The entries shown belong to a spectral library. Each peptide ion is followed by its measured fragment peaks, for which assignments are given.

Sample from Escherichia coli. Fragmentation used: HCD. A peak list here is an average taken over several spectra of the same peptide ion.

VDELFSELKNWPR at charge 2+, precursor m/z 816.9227
#1 120.082 = 260 = imm. F
#2 129.103 = 363
#3 136.077 = 162
#4 159.093 = 816 = imm. W
#5 169.135 = 612
#6 175.120 = 382 = y1
#7 187.109 = 115 = a2
#8 213.161 = 112
#9 215.104 = 380 = b2
#10 215.140 = 213
#11 217.084 = 127 = int(SE)
#12 217.139 = 677
#13 244.132 = 152
#14 245.078 = 127 = int(DE)
#15 245.135 = 251
#16 258.163 = 205
#17 272.174 = 246 = y2
#18 288.205 = 130
#19 344.147 = 628 = b3
#20 358.164 = 166 = int(DEL)
#21 431.216 = 113
#22 457.233 = 150 = b4
#23 458.255 = 140 = y3
#24 495.295 = 114
#25 513.308 = 153
#26 572.298 = 233 = y4
#27 588.816 = 179 = y9^2+
#28 601.371 = 111
#29 645.358 = 149 = y10^2+
#30 671.348 = 249
#31 697.407 = 256
#32 700.395 = 259 = y5
#33 709.880 = 165 = y11^2+
#34 730.415 = 126
#35 730.873 = 112
#36 731.380 = 148
#37 739.877 = 172
#38 767.392 = 150 = y12^2+
#39 772.425 = 109
#40 788.447 = 999
#41 799.419 = 312
#42 808.422 = 112 = prec-NH3^2+
#43 813.479 = 263 = y6
#44 862.370 = 113
#45 877.485 = 207
#46 885.930 = 130
#47 886.435 = 168
#48 927.453 = 181
#49 927.954 = 250
#50 933.474 = 142
#51 942.521 = 196 = y7
#52 959.457 = 173
#53 976.987 = 173
#54 977.487 = 235
#55 1008.984 = 137
#56 1012.540 = 121
#57 1013.552 = 133
#58 1029.554 = 726 = y8
#59 1070.025 = 191
#60 1102.533 = 145
#61 1115.594 = 113
#62 1176.624 = 659 = y9
#63 1341.694 = 599
#64 1478.751 = 109
Confidence: secure

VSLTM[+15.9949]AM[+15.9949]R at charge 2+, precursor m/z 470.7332
#1 110.072 = 391
#2 120.081 = 382
#3 124.076 = 205
#4 129.102 = 834
#5 130.087 = 355
#6 136.076 = 452
#7 147.113 = 321
#8 159.113 = 582 = a2
#9 169.097 = 175 = b2-H2O
#10 171.113 = 277
#11 173.129 = 350
#12 175.119 = 524 = y1
#13 178.053 = 139
#14 182.129 = 147
#15 183.113 = 168
#16 187.108 = 560 = b2
#17 189.124 = 308
#18 200.140 = 215
#19 201.123 = 186
#20 205.098 = 204
#21 210.025 = 171
#22 215.139 = 167
#23 221.128 = 229
#24 242.150 = 137
#25 244.165 = 160
#26 260.161 = 208
#27 282.182 = 241 = b3-H2O
#28 302.687 = 191
#29 303.440 = 231
#30 311.172 = 140
#31 321.143 = 302 = y5^2+
#32 343.199 = 186
#33 368.678 = 170 = y6-H2O^2+
#34 377.684 = 171 = y6^2+
#35 380.195 = 143
#36 393.191 = 258 = y3
#37 396.188 = 221
#38 412.190 = 262 = y7-H2O^2+
#39 448.235 = 134
#40 449.212 = 174 = int(SLTM[+15.9949])
#41 452.234 = 233
#42 453.243 = 234
#43 456.282 = 158
#44 461.754 = 470
#45 476.228 = 308 = y4-CH4SO
#46 513.277 = 206
#47 529.265 = 154
#48 540.224 = 398 = y4
#49 577.276 = 825 = y5-CH4SO
#50 584.343 = 161
#51 585.325 = 141
#52 601.368 = 386
#53 626.360 = 211
#54 641.274 = 999 = y5
#55 676.337 = 217
#56 690.361 = 597 = y6-CH4SO
#57 700.333 = 195
#58 713.390 = 252
#59 726.413 = 207
#60 747.399 = 307
#61 754.360 = 477 = y6
#62 777.392 = 751 = y7-CH4SO
#63 841.391 = 669 = y7
#64 869.476 = 215
Confidence: secure

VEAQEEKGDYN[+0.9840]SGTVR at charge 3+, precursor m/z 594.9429
#1 129.066 = 30
#2 129.102 = 490
#3 130.086 = 53
#4 136.076 = 361 = imm. Y
#5 141.102 = 35
#6 147.113 = 101
#7 155.081 = 50
#8 158.092 = 27 = y1-NH3
#9 173.092 = 78 = int(EA-CO)
#10 175.119 = 258 = y1
#11 183.076 = 139 = int(EA-H2O)
#12 183.113 = 70
#13 200.103 = 264 = int(AQ)
#14 201.087 = 76 = int(EA)
#15 201.123 = 999 = a2
#16 209.103 = 65
#17 229.118 = 767 = b2
#18 240.134 = 159
#19 241.081 = 57 = int(EE-H2O)
#20 257.161 = 23 = y2-NH3
#21 258.108 = 60 = int(QE)
#22 259.092 = 44 = int(EE)
#23 274.187 = 39 = y2
#24 300.155 = 83 = b3
#25 311.135 = 85
#26 355.070 = 51
#27 357.068 = 70
#28 432.257 = 175 = y4
#29 519.289 = 698 = y5
#30 528.206 = 59
#31 531.278 = 79
#32 549.265 = 207 = y10^2+
#33 577.276 = 84
#34 613.786 = 95 = y11^2+
#35 634.315 = 390 = y6
#36 669.300 = 198 = y12-H2O^2+
#37 678.307 = 156 = y12^2+
#38 724.325 = 35
#39 733.331 = 135 = y13-H2O^2+
#40 733.825 = 269 = y13-NH3^2+
#41 742.336 = 96 = y13^2+
#42 758.331 = 78
#43 760.336 = 82
#44 768.851 = 77 = y14-H2O^2+
#45 777.855 = 693 = y14^2+
#46 797.378 = 307 = y7
#47 833.367 = 151 = y15-H2O^2+
#48 842.375 = 264 = y15^2+
#49 912.405 = 106 = y8
#50 969.426 = 607 = y9
#51 1036.423 = 63
#52 1097.521 = 187 = y10
#53 1226.565 = 107 = y11
#54 1355.608 = 102 = y12
Confidence: secure